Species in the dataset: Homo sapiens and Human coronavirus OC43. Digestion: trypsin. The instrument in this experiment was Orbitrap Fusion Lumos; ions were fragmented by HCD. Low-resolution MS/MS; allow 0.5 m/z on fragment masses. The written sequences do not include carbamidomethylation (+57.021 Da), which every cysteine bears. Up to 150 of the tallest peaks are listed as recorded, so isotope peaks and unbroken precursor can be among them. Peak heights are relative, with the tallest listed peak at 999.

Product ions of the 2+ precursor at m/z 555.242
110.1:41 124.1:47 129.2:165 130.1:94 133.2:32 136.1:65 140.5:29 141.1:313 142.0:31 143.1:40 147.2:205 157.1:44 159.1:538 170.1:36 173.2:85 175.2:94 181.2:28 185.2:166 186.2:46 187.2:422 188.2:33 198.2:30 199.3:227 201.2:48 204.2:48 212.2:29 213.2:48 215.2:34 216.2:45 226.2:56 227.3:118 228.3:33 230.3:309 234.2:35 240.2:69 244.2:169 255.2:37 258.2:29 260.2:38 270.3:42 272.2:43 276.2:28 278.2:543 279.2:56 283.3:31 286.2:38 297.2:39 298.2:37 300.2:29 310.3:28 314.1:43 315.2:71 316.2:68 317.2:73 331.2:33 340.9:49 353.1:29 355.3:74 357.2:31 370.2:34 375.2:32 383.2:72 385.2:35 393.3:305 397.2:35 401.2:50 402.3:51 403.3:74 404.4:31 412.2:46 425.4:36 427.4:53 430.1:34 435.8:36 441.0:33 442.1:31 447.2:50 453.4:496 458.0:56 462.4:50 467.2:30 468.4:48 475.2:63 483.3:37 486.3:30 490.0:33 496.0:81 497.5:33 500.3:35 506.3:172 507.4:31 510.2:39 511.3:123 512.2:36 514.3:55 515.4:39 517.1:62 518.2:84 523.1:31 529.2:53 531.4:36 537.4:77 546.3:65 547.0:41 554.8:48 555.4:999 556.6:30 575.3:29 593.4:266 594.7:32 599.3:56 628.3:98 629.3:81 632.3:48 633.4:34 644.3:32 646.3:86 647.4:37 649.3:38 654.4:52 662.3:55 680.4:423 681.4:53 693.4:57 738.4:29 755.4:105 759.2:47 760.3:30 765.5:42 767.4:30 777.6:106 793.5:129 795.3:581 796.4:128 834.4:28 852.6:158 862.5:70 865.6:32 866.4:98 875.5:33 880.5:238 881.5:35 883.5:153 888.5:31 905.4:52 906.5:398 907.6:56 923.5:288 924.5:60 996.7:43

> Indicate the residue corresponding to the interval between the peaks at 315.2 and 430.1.
gap=114.9; residue=aspartate (D); residue mass=115.0

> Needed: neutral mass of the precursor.
1108.469 Da. Working: subtract the proton mass 1.00728 from the m/z, then multiply by 2.

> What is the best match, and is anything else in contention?
GEQDSSLDMK
Reliability: very high

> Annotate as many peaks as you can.
795.3: y7; 278.2: y2; 159.1: a2; 680.4: y6; 187.2: b2; 906.5: y8-NH3; 393.3: y3; 923.5: y8; 593.4: y5; 147.2: y1; 506.3: y4; 129.2: y1-H2O; 796.4: y7 M+1; 315.2: b3; 546.3: p-H2O(2+); 924.5: y8 M+1; 907.6: y8-NH3 M+1; 662.3: y6-H2O; 681.4: y6 M+1; 462.4: y8(2+); 340.9: y6(2+); 412.2: b4-H2O; 260.2: y2-H2O; 500.3: b5-NH3; 430.1: b4; 507.4: y4 M+1; 575.3: y5-H2O

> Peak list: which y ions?
y1, y2, y3, y4, y5, y6, y7 and y8.

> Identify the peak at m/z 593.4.
Identity of m/z 593.4: y5 - the last 5 residues (SLDMK), charge 1+.

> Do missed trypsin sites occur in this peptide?
Missed cleavages: none.

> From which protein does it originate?
Centrosomal protein of 85 kDa-like (CEP85L, Q5SZL2, Homo sapiens), residues 139 to 148.